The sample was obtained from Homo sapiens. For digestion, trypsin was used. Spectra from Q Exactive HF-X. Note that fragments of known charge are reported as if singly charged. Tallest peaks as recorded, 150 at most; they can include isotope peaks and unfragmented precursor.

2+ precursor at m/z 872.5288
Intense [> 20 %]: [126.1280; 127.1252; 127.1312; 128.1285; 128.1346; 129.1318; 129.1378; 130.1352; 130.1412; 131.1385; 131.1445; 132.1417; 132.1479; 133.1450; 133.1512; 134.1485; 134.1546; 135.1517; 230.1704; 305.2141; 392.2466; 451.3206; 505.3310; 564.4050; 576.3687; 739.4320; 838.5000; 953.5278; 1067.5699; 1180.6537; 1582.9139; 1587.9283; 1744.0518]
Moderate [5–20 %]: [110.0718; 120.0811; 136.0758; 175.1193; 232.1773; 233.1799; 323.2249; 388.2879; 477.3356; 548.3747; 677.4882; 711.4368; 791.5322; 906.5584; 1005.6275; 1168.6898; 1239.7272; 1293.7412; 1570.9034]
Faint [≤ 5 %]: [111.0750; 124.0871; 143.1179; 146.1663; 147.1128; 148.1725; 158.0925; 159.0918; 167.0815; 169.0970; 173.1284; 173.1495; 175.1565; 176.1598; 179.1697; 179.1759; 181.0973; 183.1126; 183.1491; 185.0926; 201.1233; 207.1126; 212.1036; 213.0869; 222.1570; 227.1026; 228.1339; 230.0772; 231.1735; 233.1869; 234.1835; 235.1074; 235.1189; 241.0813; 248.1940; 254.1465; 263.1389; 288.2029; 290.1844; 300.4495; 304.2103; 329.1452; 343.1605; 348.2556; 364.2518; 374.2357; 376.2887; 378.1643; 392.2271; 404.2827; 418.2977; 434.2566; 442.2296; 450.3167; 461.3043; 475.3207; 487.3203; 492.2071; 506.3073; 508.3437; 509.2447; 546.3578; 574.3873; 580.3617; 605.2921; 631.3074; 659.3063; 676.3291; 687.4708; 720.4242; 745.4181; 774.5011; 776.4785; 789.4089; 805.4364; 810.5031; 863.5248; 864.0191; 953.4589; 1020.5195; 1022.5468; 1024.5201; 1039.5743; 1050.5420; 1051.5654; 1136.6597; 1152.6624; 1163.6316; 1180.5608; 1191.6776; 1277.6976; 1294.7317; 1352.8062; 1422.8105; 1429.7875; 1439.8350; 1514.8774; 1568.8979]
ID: [TMTpro]-SLAYVDNILK[TMTpro]
Est. probability: 0.99
Modified residues: a TMTpro tag on the N-terminus and a TMTpro tag on K10; Elemental formula: C68[13C]14H136N14[15N]4O22; Precursor mass error: +0.2 ppm; Backbone bonds with an ion: 9 of 9; Source protein: Serine/threonine-protein kinase N2 (PKN2, Q16513); Residues: 78-87; Species: Homo sapiens
Peak assignments: y1 (451.3206), y2 (564.4050), y3 (677.4882), y4 (791.5322), y5 (906.5584), y6 (1005.6275), y7 (1168.6898), y8 (1239.7272), y9 (1352.8062), b1 (392.2466), b2 (505.3310), b3 (576.3687), b4 (739.4320), b5 (838.5000), b6 (953.5278), b7 (1067.5699), b8 (1180.6537), b9 (1293.7412), y4-NH3 (774.5011), b2-H2O (487.3203), b7-NH3 (1050.5420), b8-NH3 (1163.6316), a1 (364.2518), a2 (477.3356), a3 (548.3747), a4 (711.4368), a5 (810.5031), a7 (1039.5743), a8 (1152.6624), parent-H2O++ (863.5248), parent-NH3++ (864.0191), parent (1744.0518), int. AY-CO (207.1126), int. NI (228.1339), int. DN (230.0772), int. AY (235.1074), int. YV (263.1389), int. VDN (329.1452), int. DNI (343.1605), int. YVD (378.1643), int. VDNI (442.2296), int. YVDN (492.2071), imm(Y) (136.0758), tag ion (305.2141), reporter (126.1280), reporter (127.1252), reporter (127.1312), reporter (128.1285), reporter (128.1346), reporter (129.1318), reporter (129.1378), reporter (130.1352), reporter (130.1412), reporter (131.1385), reporter (131.1445), reporter (132.1417), reporter (132.1479), reporter (133.1450), reporter (133.1512), reporter (134.1485), reporter (134.1546), reporter (135.1517)